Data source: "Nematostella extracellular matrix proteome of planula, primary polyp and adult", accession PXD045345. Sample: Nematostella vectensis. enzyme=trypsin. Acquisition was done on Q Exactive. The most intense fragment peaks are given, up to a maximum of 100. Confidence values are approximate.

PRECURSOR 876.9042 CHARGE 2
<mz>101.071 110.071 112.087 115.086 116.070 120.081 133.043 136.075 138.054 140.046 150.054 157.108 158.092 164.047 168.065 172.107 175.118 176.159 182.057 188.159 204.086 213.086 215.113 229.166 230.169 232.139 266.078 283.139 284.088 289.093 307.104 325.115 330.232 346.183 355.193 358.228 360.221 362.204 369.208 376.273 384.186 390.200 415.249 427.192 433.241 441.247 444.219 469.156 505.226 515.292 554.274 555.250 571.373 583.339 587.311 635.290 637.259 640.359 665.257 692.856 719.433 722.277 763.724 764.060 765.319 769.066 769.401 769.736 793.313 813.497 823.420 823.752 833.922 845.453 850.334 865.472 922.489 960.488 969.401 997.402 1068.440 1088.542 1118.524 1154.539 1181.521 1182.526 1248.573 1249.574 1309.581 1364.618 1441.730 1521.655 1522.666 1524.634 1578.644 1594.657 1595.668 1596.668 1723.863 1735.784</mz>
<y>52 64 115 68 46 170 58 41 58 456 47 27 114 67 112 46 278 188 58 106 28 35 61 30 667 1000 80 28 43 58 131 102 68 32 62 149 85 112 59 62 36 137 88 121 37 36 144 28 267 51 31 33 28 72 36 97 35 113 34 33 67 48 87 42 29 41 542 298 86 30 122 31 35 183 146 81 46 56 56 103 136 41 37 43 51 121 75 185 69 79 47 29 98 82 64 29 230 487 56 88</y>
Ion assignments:
101.07  imm. Q
112.09  imm. R-NH3
120.08  imm. F
133.04  imm. C(cam)
157.11  y1-H2O
158.09  y1-NH3
175.12  y1
215.11  y2-NH3
230.17  cleaved tag
232.14  y2
289.09  int(C[+57.0215]GA)
362.20  a1
390.20  b1
427.19  y4-NH3
444.22  y4
505.23  b2
555.25  y5-NH3
637.26  a3
665.26  b3
722.28  b4
765.32  a5
793.31  b5
850.33  b6
960.49  y9
969.40  a7
997.40  b7
1068.44  b8
1088.54  y11
1181.52  b9
1248.57  y12
1309.58  b10
1521.66  b12
Leading candidate: [+229.1629]-C[+57.0215]DC[+57.0215]GAGFALQPDGR
Posterior probability: 99%
Other candidates: none found
Matched intensity: 41% | Backbone bonds with an ion: 12 of 13 | Taxon: Nematostella vectensis